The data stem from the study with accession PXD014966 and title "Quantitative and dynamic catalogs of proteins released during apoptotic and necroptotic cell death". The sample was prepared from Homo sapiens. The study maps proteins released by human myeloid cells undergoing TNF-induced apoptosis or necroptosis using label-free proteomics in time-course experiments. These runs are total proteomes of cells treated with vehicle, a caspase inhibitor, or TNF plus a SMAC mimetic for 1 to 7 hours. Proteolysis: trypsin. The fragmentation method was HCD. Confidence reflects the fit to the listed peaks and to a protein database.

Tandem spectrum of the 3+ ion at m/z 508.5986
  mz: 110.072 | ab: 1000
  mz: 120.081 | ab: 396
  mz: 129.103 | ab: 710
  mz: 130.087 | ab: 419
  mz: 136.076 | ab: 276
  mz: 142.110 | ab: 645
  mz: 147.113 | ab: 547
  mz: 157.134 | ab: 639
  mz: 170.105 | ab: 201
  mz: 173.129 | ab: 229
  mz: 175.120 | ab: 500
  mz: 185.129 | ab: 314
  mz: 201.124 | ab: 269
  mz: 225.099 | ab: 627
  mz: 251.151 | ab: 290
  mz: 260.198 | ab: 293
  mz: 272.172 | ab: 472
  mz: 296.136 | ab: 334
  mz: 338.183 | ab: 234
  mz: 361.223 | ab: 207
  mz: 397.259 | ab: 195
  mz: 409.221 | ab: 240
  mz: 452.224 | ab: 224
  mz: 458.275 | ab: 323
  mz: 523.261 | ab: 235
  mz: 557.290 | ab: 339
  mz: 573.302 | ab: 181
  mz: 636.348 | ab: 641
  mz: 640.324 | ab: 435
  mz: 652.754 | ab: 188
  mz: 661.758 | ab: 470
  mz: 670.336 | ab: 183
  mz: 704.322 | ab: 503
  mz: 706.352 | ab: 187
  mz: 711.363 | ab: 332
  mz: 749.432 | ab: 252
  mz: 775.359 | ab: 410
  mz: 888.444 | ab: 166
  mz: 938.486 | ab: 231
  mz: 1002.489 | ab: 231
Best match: LASHLNLAM(ox)C(cam)HLK [0.99]
Share of listed intensity explained: 67%
Cleavages seen: 10 of 12
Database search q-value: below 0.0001
Taxon: Homo sapiens
What each peak is:
110.07 → H immonium
129.10 → y1-H2O+
130.09 → y1-NH3+
147.11 → y1+
157.13 → a2+
185.13 → b2+
225.10 → int SH
251.15 → int HL
260.20 → y2+
296.14 → int ASH
338.18 → int SHL
397.26 → y3+
409.22 → b4+
452.22 → int SHLN
557.29 → y4+
636.35 → b6+
640.32 → y5-CH4SO+
670.34 → y11++
704.32 → y5+
711.36 → y6-CH4SO+
749.43 → b7+
775.36 → y6+
888.44 → y7+
938.49 → y8-CH4SO+
1002.49 → y8+